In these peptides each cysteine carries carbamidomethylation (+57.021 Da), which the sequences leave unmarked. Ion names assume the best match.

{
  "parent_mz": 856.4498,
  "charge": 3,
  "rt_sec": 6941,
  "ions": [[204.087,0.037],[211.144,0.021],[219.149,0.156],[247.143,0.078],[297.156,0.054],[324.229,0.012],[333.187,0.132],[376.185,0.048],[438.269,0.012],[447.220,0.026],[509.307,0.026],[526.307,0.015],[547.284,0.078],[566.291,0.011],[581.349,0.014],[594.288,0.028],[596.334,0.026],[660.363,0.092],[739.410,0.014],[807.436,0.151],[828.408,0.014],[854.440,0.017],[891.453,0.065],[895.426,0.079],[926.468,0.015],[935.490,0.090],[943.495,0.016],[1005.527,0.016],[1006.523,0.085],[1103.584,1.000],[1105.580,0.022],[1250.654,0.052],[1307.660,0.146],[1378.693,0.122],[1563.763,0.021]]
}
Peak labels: 211.144 (int PL); 219.149 (a2); 247.143 (b2); 297.156 (int PAQ); 324.229 (int PLL); 333.187 (y3); 376.185 (b3); 438.269 (int PLLN); 447.220 (b4); 509.307 (int PLLNA); 547.284 (y5); 566.291 (a5); 594.288 (b5); 660.363 (y6); 807.436 (y7); 891.453 (b8); 935.490 (y8); 1006.523 (y9); 1103.584 (y10); 1250.654 (y11); 1307.660 (y12); 1378.693 (y13); 1563.763 (y15)
Candidate: FVEAFSPLLNAAGFPAQFIVDTGR
Confidence: secure
Could also be: none
Molecular formula: C121H179N29O33; Theoretical neutral mass: 2566.3220 Da; Precursor mass error: +2.2 ppm; Matched intensity: 90%; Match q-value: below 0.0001; Protein match: Glucanase (SMACR_05052, A0A8S8ZRJ7); Residues: 187-210; Residues whose order the peaks leave open: F1-V2, S6-L8, N10-A11, V20-D21, T22-R24

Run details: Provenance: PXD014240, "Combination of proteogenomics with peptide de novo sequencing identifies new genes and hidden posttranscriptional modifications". The sample material stems from Sordaria macrospora. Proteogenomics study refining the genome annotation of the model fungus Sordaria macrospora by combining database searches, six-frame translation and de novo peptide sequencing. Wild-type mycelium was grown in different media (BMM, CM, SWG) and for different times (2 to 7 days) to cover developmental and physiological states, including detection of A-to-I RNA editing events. Conditions of this sample: strain: R19027 (wild type); genotype: wild type; genome: PRJNA391581; material: mycelium; time: 7 days; medium: BMM liquid medium; method: trypsin digestion, pH 8. Digestion: trypsin.